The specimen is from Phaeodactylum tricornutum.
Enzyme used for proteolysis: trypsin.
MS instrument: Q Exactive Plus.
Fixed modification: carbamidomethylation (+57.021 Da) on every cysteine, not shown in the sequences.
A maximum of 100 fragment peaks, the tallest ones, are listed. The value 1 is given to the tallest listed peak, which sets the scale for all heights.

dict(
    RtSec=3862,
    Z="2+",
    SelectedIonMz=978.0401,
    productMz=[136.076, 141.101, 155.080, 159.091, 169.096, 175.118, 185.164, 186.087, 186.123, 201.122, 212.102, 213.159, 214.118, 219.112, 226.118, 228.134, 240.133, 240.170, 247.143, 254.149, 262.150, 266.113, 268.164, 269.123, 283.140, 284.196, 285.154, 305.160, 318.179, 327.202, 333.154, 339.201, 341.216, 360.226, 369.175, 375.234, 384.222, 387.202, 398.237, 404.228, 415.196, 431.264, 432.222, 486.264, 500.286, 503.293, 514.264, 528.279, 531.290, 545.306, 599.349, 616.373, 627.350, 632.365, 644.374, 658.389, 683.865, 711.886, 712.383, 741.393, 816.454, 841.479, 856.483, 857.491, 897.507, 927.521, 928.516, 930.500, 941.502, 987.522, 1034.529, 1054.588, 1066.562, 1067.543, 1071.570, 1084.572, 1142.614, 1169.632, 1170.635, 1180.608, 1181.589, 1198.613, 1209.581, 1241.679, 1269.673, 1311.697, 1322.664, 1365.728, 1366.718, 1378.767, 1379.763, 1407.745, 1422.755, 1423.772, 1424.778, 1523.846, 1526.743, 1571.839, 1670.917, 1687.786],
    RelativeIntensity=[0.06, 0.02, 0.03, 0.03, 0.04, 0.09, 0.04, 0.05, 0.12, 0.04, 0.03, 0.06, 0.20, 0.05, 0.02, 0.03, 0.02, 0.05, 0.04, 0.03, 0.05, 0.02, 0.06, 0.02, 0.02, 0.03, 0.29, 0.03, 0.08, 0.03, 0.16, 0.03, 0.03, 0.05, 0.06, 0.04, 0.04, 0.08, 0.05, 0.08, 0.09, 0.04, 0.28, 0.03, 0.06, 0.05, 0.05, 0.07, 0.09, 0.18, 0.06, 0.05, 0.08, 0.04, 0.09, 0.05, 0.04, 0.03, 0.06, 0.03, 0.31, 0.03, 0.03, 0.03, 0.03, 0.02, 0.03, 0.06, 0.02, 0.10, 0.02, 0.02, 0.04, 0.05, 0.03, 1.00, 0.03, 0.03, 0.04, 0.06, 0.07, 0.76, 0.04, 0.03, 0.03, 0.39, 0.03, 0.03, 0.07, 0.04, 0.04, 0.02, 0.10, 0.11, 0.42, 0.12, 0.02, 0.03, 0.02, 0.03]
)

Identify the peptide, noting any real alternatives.
VNAFVLINPGNPSGTVLSR
Confidence in the match: secure, 99%

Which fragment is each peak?
175.118 y1
262.150 y2
375.234 y3
632.365 y6
816.454 y8
930.500 y9
987.522 y10
1084.572 y11
1198.613 y12
1311.697 y13
1424.778 y14
1523.846 y15
1670.917 y16
214.118 b2
285.154 b3
432.222 b4
531.290 b5
644.374 b6
1066.562 y11-H2O
1067.543 y11-NH3
1180.608 y12-H2O
1181.589 y12-NH3
1407.745 y14-NH3
415.196 b4-NH3
514.264 b5-NH3
627.350 b6-NH3
186.123 a2
404.228 a4
503.293 a5
155.080 int PG
185.164 int VL-CO
186.087 int NA
201.122 int TV
212.102 int NP
213.159 int VL
219.112 int AF
228.134 int IN
247.143 int FV
269.123 int NPG
318.179 int AFV
333.154 int NAF
341.216 int LIN
360.226 int FVL
431.264 int AFVL

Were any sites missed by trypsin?
There are none.